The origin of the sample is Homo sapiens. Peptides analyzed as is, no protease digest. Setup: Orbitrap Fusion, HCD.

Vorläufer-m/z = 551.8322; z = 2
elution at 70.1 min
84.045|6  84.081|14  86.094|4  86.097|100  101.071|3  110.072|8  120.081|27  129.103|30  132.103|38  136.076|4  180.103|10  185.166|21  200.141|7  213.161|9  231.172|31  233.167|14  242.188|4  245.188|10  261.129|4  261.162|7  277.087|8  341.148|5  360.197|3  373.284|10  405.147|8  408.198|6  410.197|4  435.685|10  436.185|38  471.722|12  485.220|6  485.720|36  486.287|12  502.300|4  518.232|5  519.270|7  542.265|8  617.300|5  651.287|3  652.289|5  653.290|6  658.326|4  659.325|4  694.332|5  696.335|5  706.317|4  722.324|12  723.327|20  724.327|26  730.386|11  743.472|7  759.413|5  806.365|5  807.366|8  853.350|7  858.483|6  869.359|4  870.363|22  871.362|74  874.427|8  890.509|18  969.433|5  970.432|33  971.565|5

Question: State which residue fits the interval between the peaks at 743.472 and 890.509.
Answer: The two peaks differ by 147.037; this matches methionine (M) with oxidation, residue mass 147.035.

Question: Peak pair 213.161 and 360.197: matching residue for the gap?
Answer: Difference 147.036, in line with methionine (M) with oxidation (residue mass 147.035).

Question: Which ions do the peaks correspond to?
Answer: {"84.045": "immonium E-H2O", "84.081": "immonium K-NH3", "86.097": "immonium L/I", "101.071": "immonium Q", "132.103": "y1+", "185.166": "a2+", "213.161": "b2+", "245.188": "y2+", "360.197": "b3+", "373.284": "y3+", "405.147": "int. M[Oxidation]EQ", "486.287": "b8++", "502.300": "y8++", "518.232": "int. LM[Oxidation]EQ", "617.300": "b5+", "730.386": "b6+", "743.472": "y6+", "858.483": "b7+", "890.509": "y7+", "971.565": "b8+"}

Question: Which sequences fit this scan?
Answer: VLM[Oxidation]EQIKLL - 99%

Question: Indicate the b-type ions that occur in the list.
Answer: b2, b3, b5, b6, b7 and b8.